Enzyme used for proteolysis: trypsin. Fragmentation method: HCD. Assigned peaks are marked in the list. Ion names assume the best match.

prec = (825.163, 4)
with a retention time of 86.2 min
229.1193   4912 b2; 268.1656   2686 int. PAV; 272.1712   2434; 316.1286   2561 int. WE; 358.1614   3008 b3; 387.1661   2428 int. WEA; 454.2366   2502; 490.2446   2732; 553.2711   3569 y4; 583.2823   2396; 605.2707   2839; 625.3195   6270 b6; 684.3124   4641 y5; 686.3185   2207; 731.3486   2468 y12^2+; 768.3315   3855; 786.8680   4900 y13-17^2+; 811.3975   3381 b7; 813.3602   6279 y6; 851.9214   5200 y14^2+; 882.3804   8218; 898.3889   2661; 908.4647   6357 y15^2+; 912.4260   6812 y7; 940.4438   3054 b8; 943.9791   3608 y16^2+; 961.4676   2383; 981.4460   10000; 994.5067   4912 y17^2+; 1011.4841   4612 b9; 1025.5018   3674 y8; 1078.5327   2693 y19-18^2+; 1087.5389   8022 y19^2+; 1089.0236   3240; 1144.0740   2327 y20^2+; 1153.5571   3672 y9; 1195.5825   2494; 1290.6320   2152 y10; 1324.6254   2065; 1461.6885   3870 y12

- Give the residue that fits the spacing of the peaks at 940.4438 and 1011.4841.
  Between the peaks lies a gap of 71.0403, matching alanine (A), for which the residue mass is 71.0371.

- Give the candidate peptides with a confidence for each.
  LDEPAVWEALGETALLQGNHQIVEMSYQR - 99%

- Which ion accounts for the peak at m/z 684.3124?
  m/z 684.3124 is identified as y5, representing the last 5 residues (MSYQR), charge 1+.

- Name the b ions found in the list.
  b2, b3, b6, b7, b8 and b9.

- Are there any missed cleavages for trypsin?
  None present.